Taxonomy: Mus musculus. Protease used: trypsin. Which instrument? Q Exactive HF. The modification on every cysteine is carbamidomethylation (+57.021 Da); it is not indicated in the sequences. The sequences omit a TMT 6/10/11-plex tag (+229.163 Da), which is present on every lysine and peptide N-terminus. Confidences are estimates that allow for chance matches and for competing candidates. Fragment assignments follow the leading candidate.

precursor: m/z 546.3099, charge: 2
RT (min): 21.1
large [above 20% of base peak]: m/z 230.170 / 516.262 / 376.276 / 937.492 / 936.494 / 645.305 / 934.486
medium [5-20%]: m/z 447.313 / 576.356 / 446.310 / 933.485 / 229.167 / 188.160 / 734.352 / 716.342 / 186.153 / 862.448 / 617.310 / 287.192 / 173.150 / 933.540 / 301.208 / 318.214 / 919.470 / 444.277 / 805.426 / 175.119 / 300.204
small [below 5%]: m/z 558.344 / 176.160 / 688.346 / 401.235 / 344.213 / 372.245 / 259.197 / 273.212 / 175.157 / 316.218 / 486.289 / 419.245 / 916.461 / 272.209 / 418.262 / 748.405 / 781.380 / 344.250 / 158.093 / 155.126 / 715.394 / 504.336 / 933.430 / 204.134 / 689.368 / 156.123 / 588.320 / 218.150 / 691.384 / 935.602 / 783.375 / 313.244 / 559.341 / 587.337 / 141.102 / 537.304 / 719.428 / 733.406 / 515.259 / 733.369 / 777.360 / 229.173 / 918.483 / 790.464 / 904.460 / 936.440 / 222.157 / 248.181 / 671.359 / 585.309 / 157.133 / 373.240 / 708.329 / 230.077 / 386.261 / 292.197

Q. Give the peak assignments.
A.
- internal-GGD, 230.08
- intact tag, 230.17
- a1, 259.20
- b1, 287.19
- a2, 316.22
- b2, 344.21
- a3, 373.24
- y1, 376.28
- b3, 401.24
- y2, 447.31
- b4, 516.26
- p-H2O 2+, 537.30
- y3-H2O, 558.34
- y3, 576.36
- a5, 617.31
- b5, 645.31
- a6, 688.35
- y4, 691.38
- b6, 716.34
- y5, 748.41
- y6, 805.43

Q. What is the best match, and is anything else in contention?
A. GGGDEAK
Confidence: very strong